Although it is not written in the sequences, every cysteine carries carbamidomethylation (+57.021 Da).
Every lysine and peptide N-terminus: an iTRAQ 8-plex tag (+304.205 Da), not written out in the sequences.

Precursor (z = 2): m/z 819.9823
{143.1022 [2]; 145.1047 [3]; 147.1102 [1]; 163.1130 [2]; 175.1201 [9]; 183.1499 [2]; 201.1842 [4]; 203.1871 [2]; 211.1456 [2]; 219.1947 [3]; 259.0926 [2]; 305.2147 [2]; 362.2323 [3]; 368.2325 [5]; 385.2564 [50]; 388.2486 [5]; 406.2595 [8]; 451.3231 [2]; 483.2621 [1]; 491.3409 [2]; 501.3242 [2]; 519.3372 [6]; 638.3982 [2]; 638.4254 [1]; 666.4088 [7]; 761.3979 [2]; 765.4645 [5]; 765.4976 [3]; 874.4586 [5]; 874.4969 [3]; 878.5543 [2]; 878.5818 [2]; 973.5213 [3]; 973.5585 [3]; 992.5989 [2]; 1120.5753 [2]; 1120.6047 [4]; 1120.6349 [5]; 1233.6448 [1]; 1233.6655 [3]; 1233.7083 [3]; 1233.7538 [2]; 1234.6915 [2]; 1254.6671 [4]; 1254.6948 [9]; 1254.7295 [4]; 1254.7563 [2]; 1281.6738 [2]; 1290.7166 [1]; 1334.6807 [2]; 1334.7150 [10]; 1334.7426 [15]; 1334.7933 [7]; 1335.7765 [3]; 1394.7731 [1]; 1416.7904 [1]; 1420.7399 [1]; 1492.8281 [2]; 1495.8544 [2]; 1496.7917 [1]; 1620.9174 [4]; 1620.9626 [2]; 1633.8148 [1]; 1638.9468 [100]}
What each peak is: 175.1201 y1, 385.2564 y3, 761.3979 y6, 973.5585 y8, 1120.6047 y9, 1233.7083 y10, 406.2595 b1, 519.3372 b2, 666.4088 b3, 878.5543 b5, 992.5989 b6, 1254.6948 b8, 368.2325 y3-17, 483.2621 y4-17, 501.3242 b2-18, 1334.7426 b9-17, 491.3409 a2, 638.4254 a3, 1638.9468 p
Match: TLFVINFDPIR (very high)
PTMs: only the fixed ones | Calculated monoisotopic mass: 1637.9448 Da | Error: +3.2 ppm | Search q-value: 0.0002 | Observed mass: 1637.950 Da | Order not fixed by the main ion series: V4-I5, F7-D8, P9-I10

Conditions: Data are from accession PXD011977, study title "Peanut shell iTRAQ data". Sample: Arachis hypogaea. The sample: run type: fraction series; material: shell; extract: high-pH reversed-phase peptide fraction; itraq channels: mixed treatment conditions. Protease used: trypsin. The mass spectrometer used for acquisition was TripleTOF 5600.